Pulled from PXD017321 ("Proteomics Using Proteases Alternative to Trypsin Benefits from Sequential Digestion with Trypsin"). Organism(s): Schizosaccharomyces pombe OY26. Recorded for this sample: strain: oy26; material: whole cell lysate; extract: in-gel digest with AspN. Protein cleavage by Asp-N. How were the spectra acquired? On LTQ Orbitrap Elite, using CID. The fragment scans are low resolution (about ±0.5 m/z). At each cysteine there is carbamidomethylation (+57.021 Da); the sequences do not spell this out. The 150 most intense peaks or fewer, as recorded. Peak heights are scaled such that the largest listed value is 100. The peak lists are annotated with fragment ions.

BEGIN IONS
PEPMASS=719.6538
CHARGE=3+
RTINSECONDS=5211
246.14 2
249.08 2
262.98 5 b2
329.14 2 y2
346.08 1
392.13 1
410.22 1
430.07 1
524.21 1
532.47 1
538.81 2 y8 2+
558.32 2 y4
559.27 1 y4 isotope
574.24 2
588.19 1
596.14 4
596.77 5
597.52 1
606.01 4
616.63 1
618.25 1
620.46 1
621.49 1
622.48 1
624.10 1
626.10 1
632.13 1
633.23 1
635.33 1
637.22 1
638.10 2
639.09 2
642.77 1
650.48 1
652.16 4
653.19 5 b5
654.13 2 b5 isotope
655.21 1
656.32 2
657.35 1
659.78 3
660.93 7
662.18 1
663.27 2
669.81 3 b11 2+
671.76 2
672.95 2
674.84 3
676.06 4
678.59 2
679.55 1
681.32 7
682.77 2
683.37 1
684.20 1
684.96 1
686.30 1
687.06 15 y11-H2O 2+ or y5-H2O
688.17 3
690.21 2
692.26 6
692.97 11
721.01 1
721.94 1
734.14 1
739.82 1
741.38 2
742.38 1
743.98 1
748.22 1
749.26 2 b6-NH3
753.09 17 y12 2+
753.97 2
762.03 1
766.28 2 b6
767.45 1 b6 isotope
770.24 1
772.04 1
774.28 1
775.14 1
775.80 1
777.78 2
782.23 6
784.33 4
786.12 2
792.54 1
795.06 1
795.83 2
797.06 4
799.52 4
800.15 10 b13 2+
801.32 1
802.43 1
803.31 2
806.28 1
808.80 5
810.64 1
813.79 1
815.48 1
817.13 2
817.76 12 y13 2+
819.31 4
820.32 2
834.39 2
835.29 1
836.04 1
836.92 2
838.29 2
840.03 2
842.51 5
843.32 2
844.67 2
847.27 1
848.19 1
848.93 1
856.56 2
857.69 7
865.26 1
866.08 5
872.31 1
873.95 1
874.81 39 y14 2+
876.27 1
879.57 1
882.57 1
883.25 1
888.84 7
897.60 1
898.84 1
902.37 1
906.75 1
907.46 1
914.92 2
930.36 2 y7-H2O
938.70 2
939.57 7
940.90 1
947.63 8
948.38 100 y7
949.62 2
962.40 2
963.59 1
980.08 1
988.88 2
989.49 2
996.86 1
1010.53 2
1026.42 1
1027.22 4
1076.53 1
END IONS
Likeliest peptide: DM[Oxidation]FNEIAEDKENFKTFY - 0.99
PTMs: oxidation on M2; Mass error: -0.6 ppm; Cleavages seen: 10 of 16; Taxon: Schizosaccharomyces pombe; Residues whose order the peaks leave open: D1-M2, A7-D9, N12-F13, K14-T15, F16-Y17